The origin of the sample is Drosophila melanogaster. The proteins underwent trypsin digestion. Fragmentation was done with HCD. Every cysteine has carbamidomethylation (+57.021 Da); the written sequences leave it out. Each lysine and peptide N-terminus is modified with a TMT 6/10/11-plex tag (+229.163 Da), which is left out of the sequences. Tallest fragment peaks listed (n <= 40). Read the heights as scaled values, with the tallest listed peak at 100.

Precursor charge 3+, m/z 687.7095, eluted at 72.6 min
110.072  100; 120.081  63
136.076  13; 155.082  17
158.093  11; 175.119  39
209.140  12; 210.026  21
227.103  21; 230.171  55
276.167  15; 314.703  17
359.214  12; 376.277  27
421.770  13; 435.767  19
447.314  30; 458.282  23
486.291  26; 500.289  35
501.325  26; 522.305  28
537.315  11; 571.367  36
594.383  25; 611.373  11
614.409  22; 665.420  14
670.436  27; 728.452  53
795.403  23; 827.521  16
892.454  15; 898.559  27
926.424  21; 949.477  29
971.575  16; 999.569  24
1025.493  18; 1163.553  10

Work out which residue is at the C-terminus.
Arginine, written R.

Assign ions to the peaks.
- y1 +R, 175.119
- y4 +FSI, 522.305
- y7 +SAD, 795.403
- y8 +P, 892.454
- y9 +G, 949.477
- b3(2+) +RIE, 314.703
- b5(2+) +LE, 435.767
- b6 +E, 999.569
- b6(2+), 500.289
- y1-NH3, 158.093
- b3-NH3, 611.373
- a6, 971.575
- Imm-F, 120.081
- cleaved tag, 230.171

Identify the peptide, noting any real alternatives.
  RIELEEIGPSADFSIR	99%